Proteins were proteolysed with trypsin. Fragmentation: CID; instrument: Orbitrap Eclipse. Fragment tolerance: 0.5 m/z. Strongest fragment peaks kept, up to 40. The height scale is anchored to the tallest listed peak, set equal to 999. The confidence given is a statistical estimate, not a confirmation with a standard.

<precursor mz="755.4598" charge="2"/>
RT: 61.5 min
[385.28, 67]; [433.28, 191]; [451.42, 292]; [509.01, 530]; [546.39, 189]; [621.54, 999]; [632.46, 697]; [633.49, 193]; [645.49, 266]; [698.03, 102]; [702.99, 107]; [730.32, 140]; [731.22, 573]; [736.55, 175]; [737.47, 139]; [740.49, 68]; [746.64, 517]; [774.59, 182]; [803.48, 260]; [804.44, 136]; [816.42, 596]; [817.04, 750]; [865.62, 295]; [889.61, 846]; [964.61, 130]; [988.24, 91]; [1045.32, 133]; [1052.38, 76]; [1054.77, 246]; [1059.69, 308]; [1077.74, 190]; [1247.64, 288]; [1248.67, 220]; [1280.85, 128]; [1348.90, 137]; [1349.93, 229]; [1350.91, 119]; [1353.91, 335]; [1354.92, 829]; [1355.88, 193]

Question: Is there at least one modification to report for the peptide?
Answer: Yes. Reportable: a TMTpro tag on the N-terminus and a TMTpro tag on K8.

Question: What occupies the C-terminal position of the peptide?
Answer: Lysine, symbol K.

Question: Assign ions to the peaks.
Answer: {"451.42": "y1 +K[TMTpro]", "621.54": "y3 +GI", "736.55": "y4 +D", "865.62": "y5 +E", "964.61": "y6 +V", "1077.74": "y7 +L", "433.28": "b1 +[TMTpro]-Q", "546.39": "b2 +L", "645.49": "b3 +V", "774.59": "b4 +E", "889.61": "b5 +D", "1059.69": "b7 +GI", "746.64": "precursor-H2O²⁺"}

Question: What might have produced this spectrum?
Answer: [TMTpro]-QLVEDGIK[TMTpro]
How sure: 99%

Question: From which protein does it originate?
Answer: S-adenosylmethionine synthase (metK, A0A5P2ARG6), residues 230 to 237.

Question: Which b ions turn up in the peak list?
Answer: b1, b2, b3, b4, b5 and b7.

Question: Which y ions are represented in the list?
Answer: y1, y3, y4, y5, y6 and y7.

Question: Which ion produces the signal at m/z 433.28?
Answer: At m/z 433.28 the ion is b1, which denotes the first residue (Q), charge 1+.